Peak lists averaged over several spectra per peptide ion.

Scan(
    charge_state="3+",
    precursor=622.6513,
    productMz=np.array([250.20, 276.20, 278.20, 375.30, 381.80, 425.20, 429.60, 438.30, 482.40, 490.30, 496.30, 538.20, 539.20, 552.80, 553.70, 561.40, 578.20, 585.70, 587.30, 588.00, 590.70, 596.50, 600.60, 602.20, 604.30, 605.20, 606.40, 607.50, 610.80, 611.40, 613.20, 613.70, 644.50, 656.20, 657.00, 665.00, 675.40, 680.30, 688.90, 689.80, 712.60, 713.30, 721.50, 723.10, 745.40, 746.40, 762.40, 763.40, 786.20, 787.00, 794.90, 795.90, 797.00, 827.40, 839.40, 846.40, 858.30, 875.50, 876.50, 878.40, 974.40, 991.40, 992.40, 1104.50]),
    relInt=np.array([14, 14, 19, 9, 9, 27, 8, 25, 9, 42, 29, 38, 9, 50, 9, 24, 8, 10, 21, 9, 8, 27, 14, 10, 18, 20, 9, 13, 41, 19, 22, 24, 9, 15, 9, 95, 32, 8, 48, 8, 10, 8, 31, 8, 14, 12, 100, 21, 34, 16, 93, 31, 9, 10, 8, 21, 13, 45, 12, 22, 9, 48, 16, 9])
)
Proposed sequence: NYFLPENIISNADVTR - secure
Molecular formula: C83H128N22O27
Theoretical neutral mass: 1864.9319 Da
Intensity explained: 68%
Stretches of unproven order: N1-Y2, P5-N7
Fragment ions: 250.20 = a2 | 276.20 = y2 | 278.20 = b2 | 375.30 = y3 | 381.80 = y7++ | 425.20 = b3 | 438.30 = y8++ | 490.30 = y4 | 496.30 = b8++ | 538.20 = b4 | 539.20 = b4 isotope | 552.80 = b9++ | 561.40 = y5 | 587.30 = b10-H2O++ | 596.50 = b10++ | 644.50 = b11-H2O++ | 665.00 = y12++ | 675.40 = y6 | 688.90 = b12++ | 713.30 = y13-NH3++ | 721.50 = y13++ | 745.40 = y7-NH3 | 762.40 = y7 | 763.40 = y7 isotope | 794.90 = y14++ | 846.40 = b15++ | 875.50 = y8 | 878.40 = b7 | 991.40 = b8 | 992.40 = b8 isotope | 1104.50 = b9

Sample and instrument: Derived from Schizosaccharomyces pombe. Fragmentation technique: CID. MS2 resolution: low (0.5 m/z tolerance).